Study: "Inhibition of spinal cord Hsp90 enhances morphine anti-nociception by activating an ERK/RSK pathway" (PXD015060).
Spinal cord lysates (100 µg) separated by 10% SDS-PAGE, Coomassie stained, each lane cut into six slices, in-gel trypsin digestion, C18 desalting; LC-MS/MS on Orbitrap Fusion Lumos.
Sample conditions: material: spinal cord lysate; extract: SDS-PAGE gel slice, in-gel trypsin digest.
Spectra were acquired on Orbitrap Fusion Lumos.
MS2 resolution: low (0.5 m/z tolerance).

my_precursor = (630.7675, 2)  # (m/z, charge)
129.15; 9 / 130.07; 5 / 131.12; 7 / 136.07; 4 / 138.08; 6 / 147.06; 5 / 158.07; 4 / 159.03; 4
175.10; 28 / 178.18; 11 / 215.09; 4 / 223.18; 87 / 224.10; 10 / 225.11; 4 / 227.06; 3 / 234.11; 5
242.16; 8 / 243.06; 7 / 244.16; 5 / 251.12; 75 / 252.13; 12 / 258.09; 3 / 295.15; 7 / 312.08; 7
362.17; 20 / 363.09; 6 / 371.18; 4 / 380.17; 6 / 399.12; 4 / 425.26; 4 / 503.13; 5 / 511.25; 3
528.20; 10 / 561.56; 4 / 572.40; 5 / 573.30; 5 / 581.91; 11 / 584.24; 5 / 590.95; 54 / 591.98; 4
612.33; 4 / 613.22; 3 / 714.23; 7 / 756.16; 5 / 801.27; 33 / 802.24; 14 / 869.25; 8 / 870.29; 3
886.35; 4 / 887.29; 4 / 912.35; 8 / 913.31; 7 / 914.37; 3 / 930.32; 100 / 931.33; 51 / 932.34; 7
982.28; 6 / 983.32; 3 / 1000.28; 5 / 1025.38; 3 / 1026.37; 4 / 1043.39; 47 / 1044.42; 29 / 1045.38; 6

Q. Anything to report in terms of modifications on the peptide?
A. Yes, specifically phosphorylation on S4.

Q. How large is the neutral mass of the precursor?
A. It comes to 1259.520 Da, via (m/z − 1.00728) × 2.

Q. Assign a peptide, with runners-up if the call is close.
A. HLES[Phospho]WCIHR (confident)

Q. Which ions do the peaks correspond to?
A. 158.07 -> y1-NH3; 175.10 -> y1; 223.18 -> a2; 251.12 -> b2; 295.15 -> y2-NH3; 312.08 -> y2; 362.17 -> b3-H2O; 380.17 -> b3; 425.26 -> y3; 511.25 -> y4-NH3; 528.20 -> y4; 581.91 -> p-H3PO4++; 714.23 -> y5; 912.35 -> y7-H3PO4; 1025.38 -> y8-H3PO4

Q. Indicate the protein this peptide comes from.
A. NADH dehydrogenase [ubiquinone] 1 beta subcomplex subunit 9 (Ndufb9, Q9CQJ8), residues 26 to 34.

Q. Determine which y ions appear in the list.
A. y1, y2, y3, y4 and y5.

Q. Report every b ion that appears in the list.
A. b2 and b3.

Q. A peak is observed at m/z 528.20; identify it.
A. The ion y4 gives the peak at m/z 528.20; it corresponds to the last 4 residues (CIHR), charge 1+.